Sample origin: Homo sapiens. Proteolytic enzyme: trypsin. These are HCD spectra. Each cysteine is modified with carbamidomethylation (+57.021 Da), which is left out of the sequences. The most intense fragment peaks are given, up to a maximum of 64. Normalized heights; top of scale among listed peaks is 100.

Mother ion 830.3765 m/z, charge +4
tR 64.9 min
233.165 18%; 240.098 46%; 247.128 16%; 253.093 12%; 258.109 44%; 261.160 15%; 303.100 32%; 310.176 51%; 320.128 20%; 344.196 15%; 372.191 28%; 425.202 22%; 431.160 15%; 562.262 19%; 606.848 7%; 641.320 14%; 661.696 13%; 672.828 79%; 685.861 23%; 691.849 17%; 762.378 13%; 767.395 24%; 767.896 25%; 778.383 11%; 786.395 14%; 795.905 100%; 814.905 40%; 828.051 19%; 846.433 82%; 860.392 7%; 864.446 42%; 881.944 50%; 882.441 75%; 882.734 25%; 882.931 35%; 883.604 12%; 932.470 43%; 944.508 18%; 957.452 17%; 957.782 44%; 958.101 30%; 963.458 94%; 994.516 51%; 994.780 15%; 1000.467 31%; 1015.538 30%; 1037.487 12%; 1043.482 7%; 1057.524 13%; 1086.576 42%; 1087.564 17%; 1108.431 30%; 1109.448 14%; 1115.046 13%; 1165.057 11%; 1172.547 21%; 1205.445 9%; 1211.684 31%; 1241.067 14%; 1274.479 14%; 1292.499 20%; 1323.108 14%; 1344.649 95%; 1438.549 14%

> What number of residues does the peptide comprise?
It contains 29 residues.

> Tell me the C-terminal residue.
Lysine, K.

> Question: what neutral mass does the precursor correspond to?
3317.477 Da, obtained as 4 × (m/z − 1.00728).

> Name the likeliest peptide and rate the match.
[Acetyl]-MEQPFYHDDSYTATGYGRAPGGLSLHDYK - high

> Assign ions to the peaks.
- 303.10: b2
- 310.18: y2
- 425.20: y3
- 431.16: b3
- 562.26: y4
- 685.86: y13(2+)
- 762.38: y6
- 767.40: y14(2+)
- 767.90: y14(2+) iso1
- 795.91: y15(2+)
- 846.43: y16(2+)
- 881.94: y17(2+)
- 882.44: y17(2+) iso1
- 932.47: y8
- 963.46: y26(3+)
- 1057.52: y20(2+)
- 1086.58: y10
- 1115.05: y21(2+)
- 1172.55: y22(2+)
- 1205.45: b9
- 1241.07: y23(2+)
- 1274.48: b10-18
- 1292.50: b10
- 1438.55: b11-17